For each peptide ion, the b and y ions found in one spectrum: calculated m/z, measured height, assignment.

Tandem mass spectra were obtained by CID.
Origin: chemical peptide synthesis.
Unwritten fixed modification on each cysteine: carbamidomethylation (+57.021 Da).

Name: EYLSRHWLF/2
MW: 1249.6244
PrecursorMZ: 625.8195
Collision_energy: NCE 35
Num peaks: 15
279.170 3 y2
293.113 2 b2
465.250 3 y3
479.767 7 y7++
486.738 34 b7++
493.229 1 b4
543.280 100 b8++
561.298 9 y8++
602.309 6 y4
649.330 4 b5
758.410 2 y5
786.389 16 b6
845.442 7 y6
958.526 5 y7
972.469 6 b7

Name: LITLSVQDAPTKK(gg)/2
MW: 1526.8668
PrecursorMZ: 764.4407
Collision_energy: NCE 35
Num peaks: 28
227.175 2 b2
261.156 16 y1
328.223 12 b3
389.251 22 y2
441.307 7 b4
451.241 3 y7++
490.298 5 y3
500.775 5 y8++
528.339 8 b5
544.291 8 y9++
587.351 100 y4
600.833 8 y10++
627.408 10 b6
634.366 4 b12++
651.357 44 y11++
658.388 80 y5
707.899 49 y12++
755.466 48 b7
773.415 22 y6
870.493 21 b8
901.474 45 y7
941.530 12 b9
1000.542 26 y8
1087.574 45 y9
1139.631 10 b11
1200.658 11 y10
1267.726 12 b12
1301.706 13 y11

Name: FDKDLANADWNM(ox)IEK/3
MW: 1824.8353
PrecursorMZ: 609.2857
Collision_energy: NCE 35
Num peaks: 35
253.616 6 b4++
263.103 12 b2
276.155 25 y2
310.158 6 b5++
325.663 3 y5++
345.676 9 b6++
389.239 22 y3
391.198 9 b3
402.698 34 b7++
418.702 56 y6++
438.217 41 b8++
476.216 56 y7++
495.730 81 b9++
506.225 16 b4
511.734 31 y8++
536.275 44 y4
568.756 31 y9++
588.770 88 b10++
604.274 9 y10++
619.309 12 b5
645.791 9 b11++
650.318 100 y5
660.816 50 y11++
690.346 38 b6
718.330 9 y12++
719.309 22 b12++
775.851 38 b13++
782.377 19 y13++
804.389 34 b7
836.397 69 y6
840.372 91 b14++
875.426 22 b8
951.424 53 y7
990.453 31 b9
1022.461 12 y8

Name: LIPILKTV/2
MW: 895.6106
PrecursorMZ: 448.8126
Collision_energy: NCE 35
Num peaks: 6
219.134 2 y2
227.175 24 b2
335.729 100 y6++
670.450 62 y6
678.491 3 b6
779.539 1 b7

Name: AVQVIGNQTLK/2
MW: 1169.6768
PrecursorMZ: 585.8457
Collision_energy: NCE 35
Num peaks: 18
260.197 3 y2
299.171 20 b3
361.245 9 y3
387.229 2 y7++
398.240 33 b4
489.303 4 y4
500.793 42 y9++
511.324 58 b5
568.345 18 b6
603.346 17 y5
660.367 100 y6
682.388 2 b7
773.452 40 y7
810.447 6 b8
872.520 26 y8
911.495 7 b9
1000.579 3 y9
1024.579 16 b10